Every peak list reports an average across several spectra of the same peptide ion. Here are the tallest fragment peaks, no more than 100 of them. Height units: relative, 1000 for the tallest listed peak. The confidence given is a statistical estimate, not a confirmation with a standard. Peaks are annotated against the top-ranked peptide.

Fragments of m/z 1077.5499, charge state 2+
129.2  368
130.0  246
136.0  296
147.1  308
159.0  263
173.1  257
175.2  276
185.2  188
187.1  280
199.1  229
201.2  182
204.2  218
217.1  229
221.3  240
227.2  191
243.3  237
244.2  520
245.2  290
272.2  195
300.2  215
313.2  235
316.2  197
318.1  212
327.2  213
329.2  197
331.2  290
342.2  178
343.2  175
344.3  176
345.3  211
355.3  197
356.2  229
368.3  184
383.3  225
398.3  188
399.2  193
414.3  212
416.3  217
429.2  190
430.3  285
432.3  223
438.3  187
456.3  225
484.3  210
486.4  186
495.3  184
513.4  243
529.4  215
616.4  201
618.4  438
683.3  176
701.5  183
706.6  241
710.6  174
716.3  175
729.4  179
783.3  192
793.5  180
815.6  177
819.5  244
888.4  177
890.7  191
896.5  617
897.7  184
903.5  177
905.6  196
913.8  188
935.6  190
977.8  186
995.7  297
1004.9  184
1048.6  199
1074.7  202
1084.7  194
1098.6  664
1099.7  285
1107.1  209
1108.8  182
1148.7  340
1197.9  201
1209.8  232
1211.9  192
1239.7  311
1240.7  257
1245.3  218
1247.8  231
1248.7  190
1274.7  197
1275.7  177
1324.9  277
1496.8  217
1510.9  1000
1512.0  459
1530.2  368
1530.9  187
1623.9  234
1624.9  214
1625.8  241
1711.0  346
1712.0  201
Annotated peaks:
173.1: a2
175.2: y1
201.2: b2
327.2: b4-H2O
345.3: b4
414.3: y4-H2O
416.3: a5
432.3: y4
513.4: b6-H2O or y5-H2O
616.4: a7
618.4: y6
701.5: b8
896.5: y8
897.7: y8 isotope
905.6: y17++
977.8: y19++
995.7: y9
1108.8: y10
1209.8: y11
1324.9: y12
1510.9: y14
1512.0: y14 isotope
1623.9: y15
1624.9: y15 isotope
1711.0: y16
1712.0: y16 isotope
Peptide: ISSGVSIGEDTLVYDSVLSGR
Confidence: 99%
Could also be: none in contention
Modifications: none
Formula: C92H152N24O35
Share of listed intensity explained: 31%
Order taken from the database: I1-S2, S3-G4, Y14-D15, S16-V17, L18-G20

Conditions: Source organism: Zea mays. The method of fragmentation was HCD. Expect fragment mass errors of up to 0.5 m/z.